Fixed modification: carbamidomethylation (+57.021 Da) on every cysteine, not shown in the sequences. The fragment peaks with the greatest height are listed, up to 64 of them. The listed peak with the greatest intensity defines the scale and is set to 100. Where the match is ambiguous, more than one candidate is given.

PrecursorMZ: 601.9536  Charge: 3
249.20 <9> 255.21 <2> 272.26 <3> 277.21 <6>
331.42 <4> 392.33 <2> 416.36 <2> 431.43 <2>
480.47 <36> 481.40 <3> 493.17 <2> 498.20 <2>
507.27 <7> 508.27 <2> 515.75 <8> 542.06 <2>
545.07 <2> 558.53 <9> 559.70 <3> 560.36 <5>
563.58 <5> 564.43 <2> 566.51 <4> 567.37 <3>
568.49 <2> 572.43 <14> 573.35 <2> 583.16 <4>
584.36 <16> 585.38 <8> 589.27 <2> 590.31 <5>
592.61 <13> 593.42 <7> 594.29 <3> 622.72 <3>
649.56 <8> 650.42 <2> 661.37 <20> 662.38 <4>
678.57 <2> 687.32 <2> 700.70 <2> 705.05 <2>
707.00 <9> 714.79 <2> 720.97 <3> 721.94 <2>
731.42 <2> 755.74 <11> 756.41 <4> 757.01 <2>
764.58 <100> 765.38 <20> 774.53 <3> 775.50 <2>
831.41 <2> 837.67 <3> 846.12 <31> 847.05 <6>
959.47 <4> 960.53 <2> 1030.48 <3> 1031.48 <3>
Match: IYDDSHQGNITEVNAK
Posterior probability: 99%
PTMs: none
Calculated mass: 1802.8435 Da
Precursor mass error: -2.5 ppm
Explained intensity: 55%
Cleavages seen: 8 of 15
Measured neutral mass: 1802.839 Da
Order not fixed by the main ion series: S5-N9, V13-K16
Ions assigned:
249.20  a2
277.21  b2
431.43  y4
507.27  b4
508.27  b4 13C
515.75  b9++
558.53  y15-H2O+++
560.36  y5
572.43  b10++
649.56  y12++
661.37  y6
662.38  y6 13C
707.00  y13++
755.74  y14-H2O++ or y14-NH3++
764.58  y14++
774.53  y7
775.50  y7 13C
846.12  y15++
1030.48  b9

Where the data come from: Organism of origin: Magallana gigas. Recorded for this sample: material: gill mitochondria; extract: phosphoprotein-enriched mitochondrial proteins. Protease used: trypsin. MS2 resolution: low (0.5 m/z tolerance).